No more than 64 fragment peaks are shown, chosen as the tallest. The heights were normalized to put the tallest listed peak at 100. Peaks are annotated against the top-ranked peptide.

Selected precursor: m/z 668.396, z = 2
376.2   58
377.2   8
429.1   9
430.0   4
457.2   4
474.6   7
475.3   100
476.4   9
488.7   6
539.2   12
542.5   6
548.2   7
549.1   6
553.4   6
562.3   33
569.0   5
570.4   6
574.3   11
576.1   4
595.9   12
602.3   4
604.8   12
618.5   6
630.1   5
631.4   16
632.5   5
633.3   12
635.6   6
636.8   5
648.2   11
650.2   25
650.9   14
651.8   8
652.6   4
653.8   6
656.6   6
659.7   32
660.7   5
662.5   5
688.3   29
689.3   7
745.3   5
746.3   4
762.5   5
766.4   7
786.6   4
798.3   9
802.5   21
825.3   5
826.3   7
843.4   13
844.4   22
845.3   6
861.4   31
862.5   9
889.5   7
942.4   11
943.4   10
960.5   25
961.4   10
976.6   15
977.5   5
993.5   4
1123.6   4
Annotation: 376.2 y1 +K(+229.16), 475.3 y2 +V, 574.3 y3 +V, 631.4 y4 +G, 802.5 y6 +NG, 889.5 y7 +S, 976.6 y8 +S, 1123.6 y9 +F, 562.3 y9^2, 648.2 b6, 861.4 b9 +GGV, 960.5 b10 +V, 457.2 y2-H2O, 429.1 b4-H2O, 745.3 b8-NH3, 843.4 b9-H2O, 844.4 b9-NH3, 942.4 b10-H2O, 688.3 y5 or b7-NH3, 659.7 p-H2O^2, 377.2 y1+i, 476.4 y2+i, 632.5 y4+i, 845.3 b9-NH3+i, 862.5 b9+i, 961.4 b10+i, 977.5 y8+i
Best candidate: VLFSSNGGVVK(+229.16) (very high)
Calculated mass: 1334.7761 Da; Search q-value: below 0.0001; Protein's organism: Homo sapiens; Precursor neutral mass: 1334.777 Da; Residues whose order the peaks leave open: V1-L2

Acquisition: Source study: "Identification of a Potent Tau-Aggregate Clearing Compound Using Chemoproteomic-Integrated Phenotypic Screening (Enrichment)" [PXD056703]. Source species: Homo sapiens. The sample: strain: SH-SY5Y; material: cell lysate; extract: streptavidin enrichment of probe-labelled proteins. Proteolysis: trypsin. Fragmentation by CID; spectra measured on Orbitrap Fusion Lumos. Fragment m/z values are accurate only to about 0.5.